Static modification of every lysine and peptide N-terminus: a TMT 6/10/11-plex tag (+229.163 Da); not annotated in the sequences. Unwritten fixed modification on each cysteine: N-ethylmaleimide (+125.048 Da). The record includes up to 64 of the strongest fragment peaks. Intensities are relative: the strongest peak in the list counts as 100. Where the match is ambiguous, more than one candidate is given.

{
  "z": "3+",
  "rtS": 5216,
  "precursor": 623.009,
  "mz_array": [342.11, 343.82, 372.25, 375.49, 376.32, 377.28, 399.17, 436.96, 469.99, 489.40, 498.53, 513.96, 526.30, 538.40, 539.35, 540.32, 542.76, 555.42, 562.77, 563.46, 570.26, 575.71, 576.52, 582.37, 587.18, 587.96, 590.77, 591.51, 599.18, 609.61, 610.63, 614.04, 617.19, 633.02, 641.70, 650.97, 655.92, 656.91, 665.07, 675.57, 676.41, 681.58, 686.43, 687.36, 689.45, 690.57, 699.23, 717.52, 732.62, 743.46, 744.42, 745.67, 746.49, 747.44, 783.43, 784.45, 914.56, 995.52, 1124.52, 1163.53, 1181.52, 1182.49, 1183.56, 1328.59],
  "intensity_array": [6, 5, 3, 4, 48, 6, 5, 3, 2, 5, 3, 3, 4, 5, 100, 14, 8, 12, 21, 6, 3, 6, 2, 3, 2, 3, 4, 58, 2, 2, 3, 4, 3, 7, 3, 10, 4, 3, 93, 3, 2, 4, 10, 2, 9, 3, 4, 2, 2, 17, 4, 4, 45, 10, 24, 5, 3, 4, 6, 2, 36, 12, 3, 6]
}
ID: LVICPDEGFYK
Assignment confidence: very high
Elemental formula: C82[13C]8H137N15[15N]2O23S
Cleavages seen: 7 of 10
Species: Mus musculus
Neutral mass: 1866.005 Da
Stretches of unproven order: L1-I3, P5-D6
Fragment annotation: 372.25 (y4++); 376.32 (y1); 377.28 (y1 isotope); 436.96 (y5++); 539.35 (y2); 540.32 (y2 isotope); 542.76 (y7++); 555.42 (b3); 562.77 (b7++); 591.51 (b8++); 665.07 (b9++); 686.43 (y3); 687.36 (y3 isotope); 743.46 (y4); 744.42 (y4 isotope); 746.49 (b10++); 783.43 (b4); 784.45 (b4 isotope); 995.52 (b6); 1124.52 (b7); 1181.52 (b8); 1182.49 (b8 isotope); 1328.59 (b9)

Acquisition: The sample originates from Mus musculus. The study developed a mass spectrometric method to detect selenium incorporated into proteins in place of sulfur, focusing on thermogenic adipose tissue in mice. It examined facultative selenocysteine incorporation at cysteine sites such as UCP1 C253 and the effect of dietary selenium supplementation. Peptides were generated by digestion with trypsin. Precursors were fragmented using CID; instrument: LTQ Orbitrap Velos. Low-resolution MS/MS; allow 0.5 m/z on fragment masses.